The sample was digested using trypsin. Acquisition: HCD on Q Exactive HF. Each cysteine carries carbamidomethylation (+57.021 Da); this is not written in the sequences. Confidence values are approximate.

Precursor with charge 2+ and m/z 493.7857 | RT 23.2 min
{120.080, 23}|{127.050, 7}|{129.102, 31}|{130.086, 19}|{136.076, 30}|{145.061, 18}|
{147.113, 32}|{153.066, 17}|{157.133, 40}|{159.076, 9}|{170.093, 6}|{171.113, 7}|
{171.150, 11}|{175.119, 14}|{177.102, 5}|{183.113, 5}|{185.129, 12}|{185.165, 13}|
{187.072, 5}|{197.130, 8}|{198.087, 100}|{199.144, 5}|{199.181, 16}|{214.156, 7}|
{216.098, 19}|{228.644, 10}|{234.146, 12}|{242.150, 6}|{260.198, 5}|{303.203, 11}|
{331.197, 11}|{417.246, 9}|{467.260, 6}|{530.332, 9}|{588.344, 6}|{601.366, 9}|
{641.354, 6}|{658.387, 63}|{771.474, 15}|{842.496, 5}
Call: GSALGALNGVK, firm, 99%
Modifications: none
Calculated monoisotopic mass: 985.5556 Da
Intensity explained: 66%
Cleavages seen: 8 of 10
Stretches of unproven order: G1-S2, G9-V10
Matched peaks:
- b3-H2O, 198.087
- y7, 658.387
- int AL-CO, 157.133
- y1, 147.113
- y1-H2O, 129.102
- y1-NH3, 130.086
- b3, 216.098
- b2, 145.061
- y8, 771.474
- int AL, 185.129
- y3, 303.203
- y4, 417.246
- int SA, 159.076
- y6, 601.366
- y5, 530.332
- int LG, 171.113
- b2-H2O, 127.050
- int ALG, 242.150
- y7-NH3, 641.354